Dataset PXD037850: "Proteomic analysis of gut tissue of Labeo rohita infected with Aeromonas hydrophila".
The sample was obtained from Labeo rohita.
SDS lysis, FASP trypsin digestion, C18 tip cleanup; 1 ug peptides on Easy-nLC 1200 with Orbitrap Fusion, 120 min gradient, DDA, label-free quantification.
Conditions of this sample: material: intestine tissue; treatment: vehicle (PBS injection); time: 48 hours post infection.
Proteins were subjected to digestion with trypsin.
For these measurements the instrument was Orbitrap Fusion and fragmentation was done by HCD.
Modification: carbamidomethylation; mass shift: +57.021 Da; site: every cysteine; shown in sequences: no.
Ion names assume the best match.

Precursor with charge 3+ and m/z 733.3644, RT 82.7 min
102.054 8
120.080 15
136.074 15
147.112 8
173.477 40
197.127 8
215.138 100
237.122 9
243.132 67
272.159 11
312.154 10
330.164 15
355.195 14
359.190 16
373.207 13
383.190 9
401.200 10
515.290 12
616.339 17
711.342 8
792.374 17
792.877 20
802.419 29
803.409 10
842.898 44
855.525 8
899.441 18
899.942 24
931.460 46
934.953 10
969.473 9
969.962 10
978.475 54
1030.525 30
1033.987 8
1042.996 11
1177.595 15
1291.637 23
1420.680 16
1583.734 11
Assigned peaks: 147.112 (y1) | 359.190 (y3) | 515.290 (y4) | 616.339 (y5) | 802.419 (y6) | 931.460 (y7) | 1030.525 (y8) | 1177.595 (y9) | 1291.637 (y10) | 1420.680 (y11) | 1583.734 (y12) | 792.374 (y12++) | 842.898 (y13++) | 899.441 (y14++) | 934.953 (y15++) | 978.475 (y16++) | 1042.996 (y17++) | 243.132 (b2) | 330.164 (b3) | 401.200 (b4) | 969.473 (y16-H2O++) | 969.962 (y16-NH3++) | 1033.987 (y17-H2O++) | 312.154 (b3-H2O) | 383.190 (b4-H2O) | 215.138 (a2) | 373.207 (a4) | 272.159 (internal SAL) | 102.054 (imm(E)) | 120.080 (imm(F)) | 136.074 (imm(Y)) | 792.877 (y12++ iso1) | 899.942 (y14++ iso1)
Call: LESALTYENFVEWTRPDK
Estimated confidence: confident, 99%
Could also be: none in contention
Explained intensity: 88%; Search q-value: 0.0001; Measured neutral mass: 2197.071 Da; Residues the ladder does not order: P16-D17